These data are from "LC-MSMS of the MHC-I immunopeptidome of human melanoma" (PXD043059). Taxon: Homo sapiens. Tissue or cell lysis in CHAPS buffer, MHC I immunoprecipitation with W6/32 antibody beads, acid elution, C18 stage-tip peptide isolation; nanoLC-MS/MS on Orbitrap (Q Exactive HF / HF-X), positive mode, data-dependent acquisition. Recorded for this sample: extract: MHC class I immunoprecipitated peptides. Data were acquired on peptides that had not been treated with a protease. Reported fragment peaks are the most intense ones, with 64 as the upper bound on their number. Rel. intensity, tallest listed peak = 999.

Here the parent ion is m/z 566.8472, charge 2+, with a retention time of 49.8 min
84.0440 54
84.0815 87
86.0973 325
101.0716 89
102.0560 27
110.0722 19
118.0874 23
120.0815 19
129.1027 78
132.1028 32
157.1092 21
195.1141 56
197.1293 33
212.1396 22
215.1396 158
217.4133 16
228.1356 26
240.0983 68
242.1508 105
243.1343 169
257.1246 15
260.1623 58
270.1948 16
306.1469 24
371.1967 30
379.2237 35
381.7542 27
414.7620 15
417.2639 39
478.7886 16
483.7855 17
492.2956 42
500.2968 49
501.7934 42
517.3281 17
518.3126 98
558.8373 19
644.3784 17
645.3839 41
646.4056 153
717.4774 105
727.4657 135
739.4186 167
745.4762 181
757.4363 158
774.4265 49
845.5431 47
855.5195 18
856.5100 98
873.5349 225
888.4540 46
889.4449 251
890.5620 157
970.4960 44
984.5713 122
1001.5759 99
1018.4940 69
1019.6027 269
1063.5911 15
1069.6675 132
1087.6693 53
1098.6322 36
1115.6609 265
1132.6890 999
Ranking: {"RLFTKVQQI": "confident"}
Error: +3.0 ppm; Explained intensity: 55%; Backbone bonds with an ion: 7 of 8; Precursor neutral mass: 1131.680 Da
Matched peaks:
1132.6890 precursor+
86.0973 imm(L/I)
873.5349 b7+
745.4762 b6+
243.1343 y2-NH3+
646.4056 b5+
727.4657 b6-H2O+
984.5713 b8-NH3+
717.4774 a6+
242.1508 y2-H2O+
856.5100 b7-NH3+
518.3126 b4+
101.0716 imm(Q)
84.0815 imm(K-NH3)
260.1623 y2+
84.0440 imm(Q-NH3)
500.2968 b4-H2O+
845.5431 a7+
492.2956 b8-H2O++
417.2639 b3+
132.1028 y1+
371.1967 y3-NH3+
120.0815 imm(F)
855.5195 b7-H2O+
270.1948 b2+